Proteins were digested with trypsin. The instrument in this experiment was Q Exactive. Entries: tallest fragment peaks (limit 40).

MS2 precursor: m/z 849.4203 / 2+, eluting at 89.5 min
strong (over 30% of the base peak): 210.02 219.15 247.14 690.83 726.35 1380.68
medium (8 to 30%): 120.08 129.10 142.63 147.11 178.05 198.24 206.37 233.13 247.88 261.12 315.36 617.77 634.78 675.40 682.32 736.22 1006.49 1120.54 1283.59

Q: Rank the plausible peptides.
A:
  VFAPYNSEDARGMIK - 0.99

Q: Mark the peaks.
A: 120.08 [imm F], 129.10 [y1-H2O], 147.11 [y1], 219.15 [a2], 233.13 [internal PY-CO], 247.14 [b2], 261.12 [internal PY], 675.40 [y6], 682.32 [y12-NH3(2+)], 690.83 [y12(2+)], 726.35 [y13(2+)], 1006.49 [y9], 1120.54 [y10], 1283.59 [y11], 1380.68 [y12]

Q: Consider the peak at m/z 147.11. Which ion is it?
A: At m/z 147.11: y1, corresponding to the last residue (K), charge 1+.

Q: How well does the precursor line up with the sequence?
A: Taking 849.4194 as the calculated m/z, the error equals +1.0 ppm.

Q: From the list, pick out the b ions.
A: b2.